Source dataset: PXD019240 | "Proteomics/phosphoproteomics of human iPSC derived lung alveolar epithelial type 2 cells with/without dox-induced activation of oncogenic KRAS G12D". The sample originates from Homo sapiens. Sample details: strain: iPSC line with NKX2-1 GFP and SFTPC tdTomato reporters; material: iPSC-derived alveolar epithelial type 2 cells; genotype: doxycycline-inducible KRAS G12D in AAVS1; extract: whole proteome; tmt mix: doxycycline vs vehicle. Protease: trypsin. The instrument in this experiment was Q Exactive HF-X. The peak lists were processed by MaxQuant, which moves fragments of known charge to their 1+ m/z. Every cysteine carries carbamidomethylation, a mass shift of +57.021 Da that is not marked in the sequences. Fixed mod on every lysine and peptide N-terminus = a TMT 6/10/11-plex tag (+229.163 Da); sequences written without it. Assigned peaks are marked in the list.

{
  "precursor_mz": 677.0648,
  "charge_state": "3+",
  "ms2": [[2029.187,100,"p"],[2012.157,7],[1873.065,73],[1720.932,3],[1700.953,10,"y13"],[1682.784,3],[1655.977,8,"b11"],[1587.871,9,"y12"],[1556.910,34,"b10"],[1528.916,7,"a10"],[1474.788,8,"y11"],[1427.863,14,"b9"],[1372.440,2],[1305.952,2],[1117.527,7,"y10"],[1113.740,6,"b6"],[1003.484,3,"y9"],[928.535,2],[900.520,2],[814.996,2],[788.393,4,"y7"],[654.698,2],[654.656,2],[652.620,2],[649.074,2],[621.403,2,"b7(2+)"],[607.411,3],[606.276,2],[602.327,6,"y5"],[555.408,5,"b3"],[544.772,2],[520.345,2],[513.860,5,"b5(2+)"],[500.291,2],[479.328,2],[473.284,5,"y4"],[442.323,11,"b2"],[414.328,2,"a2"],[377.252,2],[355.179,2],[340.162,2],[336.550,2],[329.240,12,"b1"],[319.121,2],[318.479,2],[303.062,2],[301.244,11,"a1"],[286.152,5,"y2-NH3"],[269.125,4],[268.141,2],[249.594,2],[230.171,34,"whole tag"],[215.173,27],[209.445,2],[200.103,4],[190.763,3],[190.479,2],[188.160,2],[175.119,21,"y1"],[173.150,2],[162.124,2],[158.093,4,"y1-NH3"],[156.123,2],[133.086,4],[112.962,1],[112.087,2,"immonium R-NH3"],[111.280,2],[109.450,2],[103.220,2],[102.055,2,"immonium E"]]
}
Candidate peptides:
- VILKNSQGEEVAQR | 0.99
PTMs: only the fixed ones | Molecular formula: C82[13C]8H155N23[15N]2O27 | Calculated mass: 2028.1733 Da | Intensity explained: 63% | Backbone bonds with an ion: 11 of 13 | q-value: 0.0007 | Stretches of unproven order: G8-E9, A12-Q13